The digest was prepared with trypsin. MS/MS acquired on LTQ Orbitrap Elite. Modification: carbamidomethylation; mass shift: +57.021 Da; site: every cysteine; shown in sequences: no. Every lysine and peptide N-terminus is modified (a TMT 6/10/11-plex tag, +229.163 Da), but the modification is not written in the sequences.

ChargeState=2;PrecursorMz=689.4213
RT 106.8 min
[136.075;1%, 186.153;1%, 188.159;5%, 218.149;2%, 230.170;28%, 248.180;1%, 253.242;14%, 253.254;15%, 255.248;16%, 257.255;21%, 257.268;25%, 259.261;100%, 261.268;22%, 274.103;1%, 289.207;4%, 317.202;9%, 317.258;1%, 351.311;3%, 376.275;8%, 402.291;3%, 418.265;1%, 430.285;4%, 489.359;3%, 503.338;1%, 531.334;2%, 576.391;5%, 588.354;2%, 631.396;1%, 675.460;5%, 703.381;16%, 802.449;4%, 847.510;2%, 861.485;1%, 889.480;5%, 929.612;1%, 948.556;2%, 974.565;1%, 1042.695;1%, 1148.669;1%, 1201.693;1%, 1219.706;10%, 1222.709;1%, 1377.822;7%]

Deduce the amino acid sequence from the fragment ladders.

Charge 2+ and m/z 689.4213 put the neutral mass of the precursor at 1376.828 Da.

y series from the C-terminal end, starting value H2O + H+ (19.018):
y1 376.275: +357.257 = K(+229.16)
y2 489.359: +113.084 = L/I
y3 576.391: +87.032 = S
y4 675.460: +99.069 = V
y6 847.510: +172.050 = possibly D + G
y7 948.556: +101.046 = T
MH+ exceeds the last y ion by 429.28, corresponding to possibly L/I + S, or T + V, after taking off the terminal +229.16

Starting from a proton (1.007), the b series reads from the N-terminus:
b1 317.202: +316.195 = S with the terminal +229.16
b2 430.285: +113.083 = L/I
b3 531.334: +101.049 = T
b4 588.354: +57.020 = G
b5 703.381: +115.027 = D
b6 802.449: +99.068 = V
b7 889.480: +87.031 = S
MH+ minus water minus the last b ion: 470.34 = possibly K(+229.16) + L/I

The peptide matched here is SLTGDVSLK; its mass is calculated as 1376.828 Da. These steps cannot tell L from I.

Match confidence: 0.99
Peak labels:
230.170 cleaved tag
274.103 TGD internal
289.207 a1
317.202 b1
376.275 y1
402.291 a2
430.285 b2
489.359 y2
503.338 a3
531.334 b3
576.391 y3
588.354 b4
675.460 y4
703.381 b5
802.449 b6
847.510 y6
861.485 a7
889.480 b7
948.556 y7